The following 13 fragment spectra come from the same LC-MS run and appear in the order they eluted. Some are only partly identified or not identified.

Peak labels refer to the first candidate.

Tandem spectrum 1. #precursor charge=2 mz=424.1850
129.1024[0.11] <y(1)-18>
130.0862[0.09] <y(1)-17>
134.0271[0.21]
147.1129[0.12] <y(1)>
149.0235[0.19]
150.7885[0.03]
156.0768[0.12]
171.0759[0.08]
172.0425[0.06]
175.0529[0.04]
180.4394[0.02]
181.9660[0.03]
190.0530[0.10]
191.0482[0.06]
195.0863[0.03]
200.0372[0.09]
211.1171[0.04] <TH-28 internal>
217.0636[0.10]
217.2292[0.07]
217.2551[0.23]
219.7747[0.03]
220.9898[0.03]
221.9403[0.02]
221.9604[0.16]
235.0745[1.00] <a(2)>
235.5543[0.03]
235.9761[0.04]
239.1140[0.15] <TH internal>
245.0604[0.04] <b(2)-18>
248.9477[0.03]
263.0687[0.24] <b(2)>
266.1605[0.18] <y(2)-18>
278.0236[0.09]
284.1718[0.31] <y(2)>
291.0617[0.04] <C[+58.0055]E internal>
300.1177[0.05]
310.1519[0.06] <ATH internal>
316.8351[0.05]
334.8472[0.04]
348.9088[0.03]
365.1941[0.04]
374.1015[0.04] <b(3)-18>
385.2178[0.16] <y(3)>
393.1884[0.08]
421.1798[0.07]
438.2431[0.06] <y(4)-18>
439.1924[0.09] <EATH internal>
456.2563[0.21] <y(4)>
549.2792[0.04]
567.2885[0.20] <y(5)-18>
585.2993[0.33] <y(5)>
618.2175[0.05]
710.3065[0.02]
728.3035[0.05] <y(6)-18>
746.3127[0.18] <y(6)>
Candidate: TC[+58.0055]EATHK - very likely
Neutral mass: 846.355 Da

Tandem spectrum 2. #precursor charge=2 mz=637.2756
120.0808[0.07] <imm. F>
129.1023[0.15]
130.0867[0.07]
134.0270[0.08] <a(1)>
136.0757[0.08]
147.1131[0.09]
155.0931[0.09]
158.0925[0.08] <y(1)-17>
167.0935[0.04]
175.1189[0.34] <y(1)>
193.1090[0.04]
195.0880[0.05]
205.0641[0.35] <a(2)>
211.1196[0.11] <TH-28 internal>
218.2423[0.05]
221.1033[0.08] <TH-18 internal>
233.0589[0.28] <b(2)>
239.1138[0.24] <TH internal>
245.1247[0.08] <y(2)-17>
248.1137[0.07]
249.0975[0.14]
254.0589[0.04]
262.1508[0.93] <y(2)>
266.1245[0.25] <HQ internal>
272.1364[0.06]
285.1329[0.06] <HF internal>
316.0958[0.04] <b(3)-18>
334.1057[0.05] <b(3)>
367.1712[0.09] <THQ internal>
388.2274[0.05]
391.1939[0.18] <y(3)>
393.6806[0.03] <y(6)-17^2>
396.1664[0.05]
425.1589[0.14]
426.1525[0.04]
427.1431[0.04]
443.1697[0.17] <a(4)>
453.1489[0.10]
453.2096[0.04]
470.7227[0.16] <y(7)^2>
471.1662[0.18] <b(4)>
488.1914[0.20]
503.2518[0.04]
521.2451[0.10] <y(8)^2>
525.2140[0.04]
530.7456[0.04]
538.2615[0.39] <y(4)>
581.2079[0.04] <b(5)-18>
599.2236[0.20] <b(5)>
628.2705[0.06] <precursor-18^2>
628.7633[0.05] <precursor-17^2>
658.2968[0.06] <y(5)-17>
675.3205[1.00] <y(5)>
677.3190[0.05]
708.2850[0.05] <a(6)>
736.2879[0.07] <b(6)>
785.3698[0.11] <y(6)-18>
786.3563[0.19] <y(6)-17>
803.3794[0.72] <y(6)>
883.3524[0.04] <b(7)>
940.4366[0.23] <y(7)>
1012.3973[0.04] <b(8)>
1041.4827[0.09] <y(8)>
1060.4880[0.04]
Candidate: C[+58.0055]ATHQHFESR - very likely
Source protein: Unconventional myosin-Ib (Myo1b, P46735)
Position in protein: 483-492
Neutral mass: 1272.537 Da

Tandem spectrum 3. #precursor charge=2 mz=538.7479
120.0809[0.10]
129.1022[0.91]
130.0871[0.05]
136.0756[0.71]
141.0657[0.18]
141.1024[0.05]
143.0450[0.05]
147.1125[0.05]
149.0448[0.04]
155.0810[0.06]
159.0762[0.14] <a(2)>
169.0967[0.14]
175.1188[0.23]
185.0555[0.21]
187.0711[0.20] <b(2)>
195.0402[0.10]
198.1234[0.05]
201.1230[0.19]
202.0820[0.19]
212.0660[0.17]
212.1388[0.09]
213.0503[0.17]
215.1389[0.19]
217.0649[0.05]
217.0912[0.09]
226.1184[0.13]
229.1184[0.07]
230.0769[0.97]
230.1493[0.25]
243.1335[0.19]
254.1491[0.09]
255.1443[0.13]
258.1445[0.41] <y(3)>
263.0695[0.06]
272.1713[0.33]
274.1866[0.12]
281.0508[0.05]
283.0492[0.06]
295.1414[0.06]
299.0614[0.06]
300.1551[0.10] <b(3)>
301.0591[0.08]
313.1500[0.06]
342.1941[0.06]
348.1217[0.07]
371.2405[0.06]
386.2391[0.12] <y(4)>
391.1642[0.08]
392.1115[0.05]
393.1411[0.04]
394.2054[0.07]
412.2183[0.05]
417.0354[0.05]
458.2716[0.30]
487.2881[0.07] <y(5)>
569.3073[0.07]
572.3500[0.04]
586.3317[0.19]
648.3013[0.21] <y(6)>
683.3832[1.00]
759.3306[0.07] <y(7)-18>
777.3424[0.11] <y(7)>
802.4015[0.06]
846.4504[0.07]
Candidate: ADLEC[+58.0055]TKPAA - very likely
Source protein: Complement C3 (C3, P01027)
Position in protein: 657-666
Neutral mass: 1075.481 Da

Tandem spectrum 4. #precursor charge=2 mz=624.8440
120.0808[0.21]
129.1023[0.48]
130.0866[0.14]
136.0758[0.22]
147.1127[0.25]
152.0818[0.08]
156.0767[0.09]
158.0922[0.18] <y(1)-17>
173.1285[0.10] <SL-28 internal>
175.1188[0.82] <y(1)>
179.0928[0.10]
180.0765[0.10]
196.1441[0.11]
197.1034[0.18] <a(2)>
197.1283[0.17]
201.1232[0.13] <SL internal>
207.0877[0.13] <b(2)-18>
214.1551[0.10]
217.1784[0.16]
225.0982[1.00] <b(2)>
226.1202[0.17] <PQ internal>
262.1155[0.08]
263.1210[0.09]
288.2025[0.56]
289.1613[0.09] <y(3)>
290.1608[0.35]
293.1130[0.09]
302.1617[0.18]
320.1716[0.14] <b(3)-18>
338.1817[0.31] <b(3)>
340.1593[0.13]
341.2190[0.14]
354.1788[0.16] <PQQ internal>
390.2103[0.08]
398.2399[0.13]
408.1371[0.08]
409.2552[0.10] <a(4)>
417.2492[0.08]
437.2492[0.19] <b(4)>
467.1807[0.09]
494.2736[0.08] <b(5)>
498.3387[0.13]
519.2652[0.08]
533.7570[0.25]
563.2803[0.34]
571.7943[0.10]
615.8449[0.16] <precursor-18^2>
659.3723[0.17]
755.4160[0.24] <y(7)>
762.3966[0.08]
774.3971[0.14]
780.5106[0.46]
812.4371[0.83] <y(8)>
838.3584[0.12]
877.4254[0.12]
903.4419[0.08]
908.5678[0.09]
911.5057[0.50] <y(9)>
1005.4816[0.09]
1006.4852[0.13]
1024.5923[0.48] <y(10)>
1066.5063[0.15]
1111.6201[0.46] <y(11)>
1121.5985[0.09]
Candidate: HSLVGPQQIGGR - near certain
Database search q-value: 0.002
Source protein: SH3KBP1-binding protein 1 (Shkbp1, Q6P7W2)
Position in protein: 143-154
Neutral mass: 1247.673 Da
Order taken from the database: P6-I9

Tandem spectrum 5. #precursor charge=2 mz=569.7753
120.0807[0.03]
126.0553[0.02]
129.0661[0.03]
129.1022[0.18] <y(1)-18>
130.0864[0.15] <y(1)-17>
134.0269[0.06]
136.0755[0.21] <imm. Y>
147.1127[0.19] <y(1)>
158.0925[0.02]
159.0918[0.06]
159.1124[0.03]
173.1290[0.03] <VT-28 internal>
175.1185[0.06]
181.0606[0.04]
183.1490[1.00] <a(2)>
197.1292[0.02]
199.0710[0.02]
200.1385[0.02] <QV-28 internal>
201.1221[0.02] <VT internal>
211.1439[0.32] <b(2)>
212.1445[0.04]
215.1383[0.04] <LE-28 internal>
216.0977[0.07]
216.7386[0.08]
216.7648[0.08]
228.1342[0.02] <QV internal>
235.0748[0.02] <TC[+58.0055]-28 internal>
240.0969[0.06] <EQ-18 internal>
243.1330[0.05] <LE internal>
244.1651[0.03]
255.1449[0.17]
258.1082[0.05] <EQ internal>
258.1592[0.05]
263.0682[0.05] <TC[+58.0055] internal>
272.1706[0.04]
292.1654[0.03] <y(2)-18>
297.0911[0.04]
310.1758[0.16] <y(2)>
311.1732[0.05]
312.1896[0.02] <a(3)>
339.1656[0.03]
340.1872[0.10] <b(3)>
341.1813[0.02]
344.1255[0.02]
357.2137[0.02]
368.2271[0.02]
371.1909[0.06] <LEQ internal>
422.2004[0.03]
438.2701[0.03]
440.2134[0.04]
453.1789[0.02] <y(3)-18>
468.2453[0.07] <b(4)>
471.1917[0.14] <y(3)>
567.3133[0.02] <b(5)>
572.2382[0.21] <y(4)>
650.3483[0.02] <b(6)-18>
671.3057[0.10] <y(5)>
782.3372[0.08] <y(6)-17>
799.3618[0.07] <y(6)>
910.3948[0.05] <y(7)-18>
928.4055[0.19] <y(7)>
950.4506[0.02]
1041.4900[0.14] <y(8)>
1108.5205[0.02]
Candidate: PLEQVTC[+58.0055]YK - very likely
Source protein: Cleavage and polyadenylation specificity factor subunit 4 (Cpsf4, Q8BQZ5)
Position in protein: 181-189
Neutral mass: 1137.536 Da

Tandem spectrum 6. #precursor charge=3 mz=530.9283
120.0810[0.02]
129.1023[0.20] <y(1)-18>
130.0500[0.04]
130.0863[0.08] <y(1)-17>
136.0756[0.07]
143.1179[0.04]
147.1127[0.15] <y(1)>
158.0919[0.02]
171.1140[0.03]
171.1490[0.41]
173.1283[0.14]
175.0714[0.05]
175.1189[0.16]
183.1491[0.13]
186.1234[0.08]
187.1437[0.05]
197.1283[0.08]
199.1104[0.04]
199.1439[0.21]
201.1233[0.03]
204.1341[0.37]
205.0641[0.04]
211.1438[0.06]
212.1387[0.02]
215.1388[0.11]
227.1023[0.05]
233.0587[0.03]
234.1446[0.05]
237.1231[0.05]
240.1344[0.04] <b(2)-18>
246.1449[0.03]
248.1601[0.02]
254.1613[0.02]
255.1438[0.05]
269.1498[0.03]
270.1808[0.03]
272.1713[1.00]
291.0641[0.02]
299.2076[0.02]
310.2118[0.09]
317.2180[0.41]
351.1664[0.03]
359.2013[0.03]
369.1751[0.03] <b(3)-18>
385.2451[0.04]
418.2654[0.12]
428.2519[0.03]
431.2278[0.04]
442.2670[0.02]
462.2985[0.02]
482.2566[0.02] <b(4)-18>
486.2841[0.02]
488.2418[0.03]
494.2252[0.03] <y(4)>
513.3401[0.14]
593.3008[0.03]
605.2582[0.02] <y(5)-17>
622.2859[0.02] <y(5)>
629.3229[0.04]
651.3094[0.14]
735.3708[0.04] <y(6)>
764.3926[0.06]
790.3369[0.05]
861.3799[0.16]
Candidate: EKELEPELQC[+58.0055]SVK via the M+1 peak - very likely
Source protein: LINE-1 type transposase domain-containing protein 1 (L1td1, Q587J6)
Position in protein: 229-241
Neutral mass: 1589.763 Da (M+1 peak)

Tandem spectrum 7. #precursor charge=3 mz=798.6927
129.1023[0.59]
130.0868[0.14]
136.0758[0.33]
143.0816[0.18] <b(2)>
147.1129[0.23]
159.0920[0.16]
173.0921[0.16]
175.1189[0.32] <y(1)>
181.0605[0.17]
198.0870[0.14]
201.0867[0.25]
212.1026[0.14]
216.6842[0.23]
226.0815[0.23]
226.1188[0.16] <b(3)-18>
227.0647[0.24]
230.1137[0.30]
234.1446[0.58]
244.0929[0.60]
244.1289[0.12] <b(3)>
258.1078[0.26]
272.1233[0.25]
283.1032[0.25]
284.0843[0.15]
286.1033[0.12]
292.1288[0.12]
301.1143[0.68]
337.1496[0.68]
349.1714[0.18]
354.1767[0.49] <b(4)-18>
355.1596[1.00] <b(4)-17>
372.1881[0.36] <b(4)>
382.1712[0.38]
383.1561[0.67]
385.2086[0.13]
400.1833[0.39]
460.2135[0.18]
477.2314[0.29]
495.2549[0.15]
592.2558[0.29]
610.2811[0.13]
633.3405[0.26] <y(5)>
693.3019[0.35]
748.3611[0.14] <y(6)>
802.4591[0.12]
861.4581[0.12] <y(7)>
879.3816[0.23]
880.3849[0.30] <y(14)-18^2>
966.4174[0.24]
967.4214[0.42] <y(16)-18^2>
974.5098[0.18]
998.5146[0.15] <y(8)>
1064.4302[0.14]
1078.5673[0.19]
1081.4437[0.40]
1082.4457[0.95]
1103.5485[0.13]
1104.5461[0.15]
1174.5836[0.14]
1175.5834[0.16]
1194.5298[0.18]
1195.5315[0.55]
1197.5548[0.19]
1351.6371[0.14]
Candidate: AATQASSTESC[+58.0055]DK[+58.0055]HLDLALC[+58.0055]R - long shot
Neutral mass: 2393.056 Da

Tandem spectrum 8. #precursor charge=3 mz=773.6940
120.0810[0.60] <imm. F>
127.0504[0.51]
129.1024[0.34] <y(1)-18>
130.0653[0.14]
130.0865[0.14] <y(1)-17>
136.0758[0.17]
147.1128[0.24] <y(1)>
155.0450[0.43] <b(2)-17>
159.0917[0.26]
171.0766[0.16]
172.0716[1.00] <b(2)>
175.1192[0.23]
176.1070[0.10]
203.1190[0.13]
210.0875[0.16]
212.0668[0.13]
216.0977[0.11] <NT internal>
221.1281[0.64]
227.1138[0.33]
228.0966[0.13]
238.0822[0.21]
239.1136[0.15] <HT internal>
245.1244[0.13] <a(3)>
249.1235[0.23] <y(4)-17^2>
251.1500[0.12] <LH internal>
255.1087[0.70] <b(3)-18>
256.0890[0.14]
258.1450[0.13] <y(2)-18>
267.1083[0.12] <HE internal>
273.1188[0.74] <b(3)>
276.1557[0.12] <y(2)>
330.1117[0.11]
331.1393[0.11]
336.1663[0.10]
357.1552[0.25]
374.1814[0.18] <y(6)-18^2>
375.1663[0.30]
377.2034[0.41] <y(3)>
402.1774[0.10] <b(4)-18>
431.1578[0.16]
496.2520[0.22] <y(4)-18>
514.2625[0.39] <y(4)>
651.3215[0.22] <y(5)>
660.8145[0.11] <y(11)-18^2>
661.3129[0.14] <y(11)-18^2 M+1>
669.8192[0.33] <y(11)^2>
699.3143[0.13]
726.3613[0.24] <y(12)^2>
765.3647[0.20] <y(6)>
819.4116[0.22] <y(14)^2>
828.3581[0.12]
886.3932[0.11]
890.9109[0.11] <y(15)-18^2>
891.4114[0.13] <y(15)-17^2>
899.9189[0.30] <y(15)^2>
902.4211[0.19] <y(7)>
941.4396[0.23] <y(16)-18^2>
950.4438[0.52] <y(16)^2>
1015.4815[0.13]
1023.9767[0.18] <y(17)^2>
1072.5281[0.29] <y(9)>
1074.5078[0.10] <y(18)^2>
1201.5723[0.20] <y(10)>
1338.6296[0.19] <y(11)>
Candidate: GNTFTC[+58.0055]SVLHEGLHNHHTEK - very likely
Neutral mass: 2318.060 Da

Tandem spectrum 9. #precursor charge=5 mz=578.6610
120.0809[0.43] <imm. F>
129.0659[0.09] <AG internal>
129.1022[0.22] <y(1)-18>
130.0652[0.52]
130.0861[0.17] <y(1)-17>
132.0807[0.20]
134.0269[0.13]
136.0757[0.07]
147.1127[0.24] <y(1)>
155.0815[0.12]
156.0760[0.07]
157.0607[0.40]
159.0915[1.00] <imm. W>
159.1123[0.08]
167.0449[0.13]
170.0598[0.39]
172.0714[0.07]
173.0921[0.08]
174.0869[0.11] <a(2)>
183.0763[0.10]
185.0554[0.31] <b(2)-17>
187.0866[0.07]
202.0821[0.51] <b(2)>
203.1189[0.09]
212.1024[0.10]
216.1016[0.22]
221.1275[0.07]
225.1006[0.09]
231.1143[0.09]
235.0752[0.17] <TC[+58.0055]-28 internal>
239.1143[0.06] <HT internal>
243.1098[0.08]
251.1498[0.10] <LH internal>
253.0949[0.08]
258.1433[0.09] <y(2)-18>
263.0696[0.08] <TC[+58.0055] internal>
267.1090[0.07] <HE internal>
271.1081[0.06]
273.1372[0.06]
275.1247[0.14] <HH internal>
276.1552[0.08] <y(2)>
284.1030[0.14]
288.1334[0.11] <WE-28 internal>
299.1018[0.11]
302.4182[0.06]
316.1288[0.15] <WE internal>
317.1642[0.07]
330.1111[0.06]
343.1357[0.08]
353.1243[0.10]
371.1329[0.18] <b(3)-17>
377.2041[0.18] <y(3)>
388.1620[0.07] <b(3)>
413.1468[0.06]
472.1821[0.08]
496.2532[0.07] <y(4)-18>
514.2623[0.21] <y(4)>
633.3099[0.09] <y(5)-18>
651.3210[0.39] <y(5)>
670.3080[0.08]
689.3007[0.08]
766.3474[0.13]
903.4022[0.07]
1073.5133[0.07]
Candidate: SNWEAGN[-17.0265]TFTC[+58.0055]SVLHEGLHNHHTEK - long shot; SNWEAGNTFTC[+58.0055]SVLHEGLHN[-17.0265]HHTEK - long shot
These differ only in where the modification sits.
Neutral mass: 2888.269 Da

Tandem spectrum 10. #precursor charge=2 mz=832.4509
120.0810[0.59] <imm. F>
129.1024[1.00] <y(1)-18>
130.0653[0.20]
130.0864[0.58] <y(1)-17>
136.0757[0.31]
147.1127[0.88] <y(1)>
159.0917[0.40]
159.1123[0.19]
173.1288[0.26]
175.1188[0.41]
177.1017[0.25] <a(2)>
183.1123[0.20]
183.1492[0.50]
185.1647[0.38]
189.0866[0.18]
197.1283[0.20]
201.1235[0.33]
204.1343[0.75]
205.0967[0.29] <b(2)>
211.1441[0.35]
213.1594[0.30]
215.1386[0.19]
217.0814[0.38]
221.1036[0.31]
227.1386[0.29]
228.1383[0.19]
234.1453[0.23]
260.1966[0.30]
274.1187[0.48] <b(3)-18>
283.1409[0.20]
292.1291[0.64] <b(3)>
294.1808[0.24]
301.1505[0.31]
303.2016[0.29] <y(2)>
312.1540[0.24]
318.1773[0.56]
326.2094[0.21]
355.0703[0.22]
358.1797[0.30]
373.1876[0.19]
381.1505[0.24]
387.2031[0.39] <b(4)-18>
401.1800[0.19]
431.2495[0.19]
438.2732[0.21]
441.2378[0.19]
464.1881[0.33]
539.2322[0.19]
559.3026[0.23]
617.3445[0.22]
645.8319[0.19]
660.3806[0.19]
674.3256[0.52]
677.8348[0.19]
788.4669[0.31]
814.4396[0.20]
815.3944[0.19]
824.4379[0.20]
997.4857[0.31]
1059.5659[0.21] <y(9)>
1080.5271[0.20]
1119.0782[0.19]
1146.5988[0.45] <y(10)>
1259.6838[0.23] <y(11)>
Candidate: GFSLLSAEDKEALK[Formyl]K - likely; GFSLLSAEDK[Formyl]EALKK - long shot
These differ only in where the modification sits.
Source protein: Poly [ADP-ribose] polymerase 1 (Parp1, P11103)
Position in protein: 183-197
Neutral mass: 1662.887 Da

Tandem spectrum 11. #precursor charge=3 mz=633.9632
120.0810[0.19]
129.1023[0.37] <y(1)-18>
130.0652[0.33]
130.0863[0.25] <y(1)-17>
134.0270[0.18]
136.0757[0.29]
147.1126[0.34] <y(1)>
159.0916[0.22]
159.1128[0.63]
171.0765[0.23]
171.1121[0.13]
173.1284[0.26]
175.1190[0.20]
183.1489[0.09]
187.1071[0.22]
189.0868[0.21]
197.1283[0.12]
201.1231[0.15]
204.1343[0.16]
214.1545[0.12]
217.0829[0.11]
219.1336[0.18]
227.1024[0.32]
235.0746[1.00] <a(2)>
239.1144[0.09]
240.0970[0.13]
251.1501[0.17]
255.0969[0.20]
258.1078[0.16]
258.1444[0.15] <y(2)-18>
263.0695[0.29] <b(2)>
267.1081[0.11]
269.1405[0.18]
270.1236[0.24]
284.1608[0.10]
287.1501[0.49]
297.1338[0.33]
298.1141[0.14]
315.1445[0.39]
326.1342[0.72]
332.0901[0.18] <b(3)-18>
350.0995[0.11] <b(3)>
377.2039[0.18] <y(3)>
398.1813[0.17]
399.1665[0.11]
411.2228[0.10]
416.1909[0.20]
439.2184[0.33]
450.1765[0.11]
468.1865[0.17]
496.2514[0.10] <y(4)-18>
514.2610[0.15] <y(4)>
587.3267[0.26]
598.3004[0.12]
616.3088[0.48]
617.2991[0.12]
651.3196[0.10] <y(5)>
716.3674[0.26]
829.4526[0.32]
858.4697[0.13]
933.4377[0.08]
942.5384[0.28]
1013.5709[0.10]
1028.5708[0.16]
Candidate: TC[+58.0055]SVLHEGLHNHHTEK - very likely
Neutral mass: 1898.868 Da

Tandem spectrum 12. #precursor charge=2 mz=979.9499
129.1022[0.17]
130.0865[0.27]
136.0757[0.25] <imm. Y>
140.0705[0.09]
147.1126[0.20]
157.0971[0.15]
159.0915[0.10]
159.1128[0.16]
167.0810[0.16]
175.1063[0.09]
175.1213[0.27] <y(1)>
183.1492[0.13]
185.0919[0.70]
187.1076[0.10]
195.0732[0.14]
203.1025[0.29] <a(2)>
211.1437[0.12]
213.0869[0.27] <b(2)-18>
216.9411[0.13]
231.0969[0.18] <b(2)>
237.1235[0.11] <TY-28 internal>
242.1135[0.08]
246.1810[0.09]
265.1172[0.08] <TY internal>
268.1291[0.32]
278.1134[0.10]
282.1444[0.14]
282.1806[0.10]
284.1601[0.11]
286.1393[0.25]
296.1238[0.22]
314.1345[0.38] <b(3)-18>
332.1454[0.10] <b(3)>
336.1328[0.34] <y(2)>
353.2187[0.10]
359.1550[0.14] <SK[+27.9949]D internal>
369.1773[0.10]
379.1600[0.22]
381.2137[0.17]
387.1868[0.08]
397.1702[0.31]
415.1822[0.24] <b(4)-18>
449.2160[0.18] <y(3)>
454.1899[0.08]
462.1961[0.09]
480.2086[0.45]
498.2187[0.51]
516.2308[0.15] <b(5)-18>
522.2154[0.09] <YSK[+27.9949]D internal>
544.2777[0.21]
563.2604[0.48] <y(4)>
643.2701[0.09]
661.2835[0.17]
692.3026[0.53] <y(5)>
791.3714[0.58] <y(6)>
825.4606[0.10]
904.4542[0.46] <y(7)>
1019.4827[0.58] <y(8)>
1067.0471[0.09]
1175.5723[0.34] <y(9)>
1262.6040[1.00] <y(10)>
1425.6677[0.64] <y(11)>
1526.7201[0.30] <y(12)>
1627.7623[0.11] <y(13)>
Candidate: ETTTTYSK[+27.9949]DIVENIC[+58.0055]R - toss-up
Neutral mass: 1957.885 Da

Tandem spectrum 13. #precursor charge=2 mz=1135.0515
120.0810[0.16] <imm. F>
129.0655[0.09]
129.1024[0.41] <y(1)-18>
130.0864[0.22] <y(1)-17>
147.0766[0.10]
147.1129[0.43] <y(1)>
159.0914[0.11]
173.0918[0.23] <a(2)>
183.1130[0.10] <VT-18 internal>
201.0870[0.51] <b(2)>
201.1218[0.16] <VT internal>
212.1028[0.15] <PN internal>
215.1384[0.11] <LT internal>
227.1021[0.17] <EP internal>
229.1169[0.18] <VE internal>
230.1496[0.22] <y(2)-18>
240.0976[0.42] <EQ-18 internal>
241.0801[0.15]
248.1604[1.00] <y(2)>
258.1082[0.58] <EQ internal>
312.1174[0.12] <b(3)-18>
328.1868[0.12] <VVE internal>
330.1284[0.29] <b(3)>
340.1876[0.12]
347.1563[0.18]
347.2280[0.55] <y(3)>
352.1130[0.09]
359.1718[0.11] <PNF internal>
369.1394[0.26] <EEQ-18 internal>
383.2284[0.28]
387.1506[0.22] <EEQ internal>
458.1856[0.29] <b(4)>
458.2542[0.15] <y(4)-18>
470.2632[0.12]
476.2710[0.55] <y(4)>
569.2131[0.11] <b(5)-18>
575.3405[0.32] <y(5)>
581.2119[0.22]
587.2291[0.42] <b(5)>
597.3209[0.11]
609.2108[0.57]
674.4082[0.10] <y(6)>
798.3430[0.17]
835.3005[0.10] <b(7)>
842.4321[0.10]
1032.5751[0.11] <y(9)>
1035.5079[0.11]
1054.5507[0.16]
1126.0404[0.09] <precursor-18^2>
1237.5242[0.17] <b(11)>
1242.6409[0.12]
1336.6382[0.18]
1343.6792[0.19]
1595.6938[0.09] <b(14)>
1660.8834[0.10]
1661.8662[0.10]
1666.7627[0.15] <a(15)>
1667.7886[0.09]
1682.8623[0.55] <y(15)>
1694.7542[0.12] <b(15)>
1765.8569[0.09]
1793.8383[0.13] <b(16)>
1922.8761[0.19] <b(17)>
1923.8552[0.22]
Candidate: AEEQEPELTSTPNFVVEVTK + a sodium ion in place of a proton (+21.982 Da) (site open) - very likely
Source protein: Complement component 1 Q subcomponent-binding protein, mitochondrial (C1qbp, Q8R5L1)
Position in protein: 153-172
Neutral mass: 2268.088 Da

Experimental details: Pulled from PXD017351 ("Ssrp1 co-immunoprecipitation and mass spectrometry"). organism=Mus musculus. Anti-HA magnetic bead immunoprecipitation from cell lysates, SDS elution, SDS-PAGE, digestion and labelling; EASY-nLC 1200 coupled to Q Exactive HF-X; searched with Proteome Discoverer 2.2. Experimental condition: strain: E14 embryonic stem cells; material: cells; treatment: control: 3HA tag only (empty pCAG-3HA); extract: anti-HA immunoprecipitation. Proteins were proteolysed with trypsin. Fragmented using HCD.